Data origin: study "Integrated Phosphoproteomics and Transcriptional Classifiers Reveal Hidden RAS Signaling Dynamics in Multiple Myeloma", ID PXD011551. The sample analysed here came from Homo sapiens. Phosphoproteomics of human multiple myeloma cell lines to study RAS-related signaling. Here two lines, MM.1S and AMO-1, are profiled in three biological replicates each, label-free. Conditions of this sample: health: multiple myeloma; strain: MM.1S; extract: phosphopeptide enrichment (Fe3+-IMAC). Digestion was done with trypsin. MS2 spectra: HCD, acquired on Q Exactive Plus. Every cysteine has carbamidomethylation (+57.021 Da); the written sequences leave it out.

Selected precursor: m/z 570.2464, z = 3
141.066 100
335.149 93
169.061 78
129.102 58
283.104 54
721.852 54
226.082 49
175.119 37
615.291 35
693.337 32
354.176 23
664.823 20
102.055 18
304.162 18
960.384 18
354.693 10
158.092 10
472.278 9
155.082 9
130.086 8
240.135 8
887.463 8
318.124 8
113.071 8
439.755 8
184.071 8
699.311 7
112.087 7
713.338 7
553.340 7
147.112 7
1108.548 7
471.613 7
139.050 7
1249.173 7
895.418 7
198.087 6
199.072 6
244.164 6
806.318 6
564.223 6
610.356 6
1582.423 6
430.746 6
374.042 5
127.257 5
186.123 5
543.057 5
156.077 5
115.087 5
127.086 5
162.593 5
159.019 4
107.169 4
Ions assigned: 175.119: y1+ +R, 335.149: y2+ +C, 564.223: y4+ +ND, 806.318: y7+ +AGN, 960.384: y9+ +GP, 615.291: y11++ +IR, 664.823: y12++ +V, 693.337: y13++ +G, 721.852: y14++ +G, 158.092: y1-NH3+, 318.124: y2-NH3+, 713.338: y14-NH3++, 169.061: b2-H3PO4+, 226.082: b3-H3PO4+, 283.104: b4-H3PO4+, 354.693: b8-H3PO4++, 127.086: int. GP-CO, 155.082: int. GP, 112.087: imm. R-NH3
Putative peptide: (ac)-S(ph)GGGVIRGPAGNNDCR
Match probability: 0.99
Not ruled out: none
PTMs: acetylation on the N-terminus and phosphorylation on S1; Elemental formula: C63H106N25O27PS; Share of listed intensity explained: 57%; Cleavages seen: 9 of 15; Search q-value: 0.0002; Taxon: Homo sapiens; Precursor neutral mass: 1707.717 Da